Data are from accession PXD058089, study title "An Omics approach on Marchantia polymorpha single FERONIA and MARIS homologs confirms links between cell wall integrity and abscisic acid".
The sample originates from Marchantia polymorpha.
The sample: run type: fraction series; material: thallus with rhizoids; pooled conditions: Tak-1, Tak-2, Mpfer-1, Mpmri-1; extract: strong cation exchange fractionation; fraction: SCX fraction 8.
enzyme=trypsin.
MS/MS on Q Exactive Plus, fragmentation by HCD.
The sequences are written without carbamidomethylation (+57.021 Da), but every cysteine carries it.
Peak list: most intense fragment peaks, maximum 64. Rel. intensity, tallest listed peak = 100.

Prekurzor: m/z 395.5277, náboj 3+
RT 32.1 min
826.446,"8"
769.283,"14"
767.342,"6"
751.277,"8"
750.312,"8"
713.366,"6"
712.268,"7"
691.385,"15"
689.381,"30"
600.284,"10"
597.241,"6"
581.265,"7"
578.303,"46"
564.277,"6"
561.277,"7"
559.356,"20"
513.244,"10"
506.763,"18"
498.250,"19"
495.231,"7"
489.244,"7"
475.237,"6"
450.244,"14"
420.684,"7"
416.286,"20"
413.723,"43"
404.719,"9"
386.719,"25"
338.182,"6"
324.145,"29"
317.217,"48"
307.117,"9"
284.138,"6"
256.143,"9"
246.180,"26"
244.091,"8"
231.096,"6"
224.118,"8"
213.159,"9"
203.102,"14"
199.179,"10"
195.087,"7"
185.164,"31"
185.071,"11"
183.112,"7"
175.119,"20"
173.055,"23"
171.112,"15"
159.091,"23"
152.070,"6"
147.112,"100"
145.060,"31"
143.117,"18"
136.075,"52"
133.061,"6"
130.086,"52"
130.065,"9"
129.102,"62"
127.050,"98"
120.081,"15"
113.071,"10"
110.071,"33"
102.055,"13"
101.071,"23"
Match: GDWHGSEVAVK
Confidence in the match: firm
Alternative assignments: nothing close
Molecular formula: C52H77N15O17
Matched intensity: 53%
Backbone bonds with an ion: 8 of 10
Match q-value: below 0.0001
Protein: non-specific serine/threonine protein kinase (AXG93_1865s1250, A0A176WGL6)
Precursor neutral mass: 1183.561 Da
Residues the ladder does not order: G5-E7
Identified fragments: 102.055 is immonium E | 110.071 is immonium H | 129.102 is y1-H2O | 130.086 is y1-NH3 | 143.117 is int VA-CO | 145.060 is a2 | 147.112 is y1 | 159.091 is immonium W | 171.112 is int VA | 173.055 is b2 | 195.087 is int HG | 246.180 is y2 | 317.217 is y3 | 324.145 is int WH | 404.719 is y8-H2O(2+) | 413.723 is y8(2+) | 416.286 is y4 | 498.250 is y9-NH3(2+) | 506.763 is y9(2+) | 564.277 is y10(2+) | 689.381 is y7 | 751.277 is b7-H2O | 769.283 is b7 | 826.446 is y8